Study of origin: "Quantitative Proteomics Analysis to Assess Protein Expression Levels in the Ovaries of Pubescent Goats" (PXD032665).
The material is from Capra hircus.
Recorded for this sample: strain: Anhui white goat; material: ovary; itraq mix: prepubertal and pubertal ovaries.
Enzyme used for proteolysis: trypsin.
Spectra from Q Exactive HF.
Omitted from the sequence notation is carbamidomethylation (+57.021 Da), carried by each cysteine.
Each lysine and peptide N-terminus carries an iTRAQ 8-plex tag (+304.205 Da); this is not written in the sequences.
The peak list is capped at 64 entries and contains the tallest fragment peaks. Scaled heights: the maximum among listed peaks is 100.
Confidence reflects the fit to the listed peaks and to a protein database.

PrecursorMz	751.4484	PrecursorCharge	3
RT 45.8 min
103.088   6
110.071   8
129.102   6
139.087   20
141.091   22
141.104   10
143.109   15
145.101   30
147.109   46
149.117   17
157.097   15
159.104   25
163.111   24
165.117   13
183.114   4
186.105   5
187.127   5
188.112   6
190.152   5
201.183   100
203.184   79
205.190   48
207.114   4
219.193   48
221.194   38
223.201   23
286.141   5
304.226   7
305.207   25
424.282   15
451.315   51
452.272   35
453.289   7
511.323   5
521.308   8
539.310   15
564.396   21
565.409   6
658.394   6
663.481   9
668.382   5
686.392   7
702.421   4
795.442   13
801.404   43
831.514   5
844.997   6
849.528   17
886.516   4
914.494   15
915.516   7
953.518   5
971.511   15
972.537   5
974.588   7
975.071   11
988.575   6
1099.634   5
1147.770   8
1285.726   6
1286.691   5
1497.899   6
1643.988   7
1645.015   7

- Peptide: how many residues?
  12 residues.

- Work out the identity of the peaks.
  451.315: y1+ +K; 564.396: y2+ +I; 663.481: y3+ +V; 849.528: y5+ +GE; 452.272: b1+ +F; 539.310: b2+ +S; 686.392: b3+ +F; 801.404: b4+ +D; 914.494: b5+ +L; 971.511: b6+ +G; 702.421: b7++ +K; 795.442: b9++ +GE; 831.514: y5-H2O+; 521.308: b2-H2O+; 668.382: b3-H2O+; 953.518: b6-H2O+; 424.282: a1+; 511.323: a2+; 658.394: a3+

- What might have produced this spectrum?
  * FSFDLGKGEVIK (99%)

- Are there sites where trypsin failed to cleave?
  Cleavage was missed after K7, for a total of 1.

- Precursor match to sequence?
  The computed m/z is 751.4521; the error is therefore -4.9 ppm.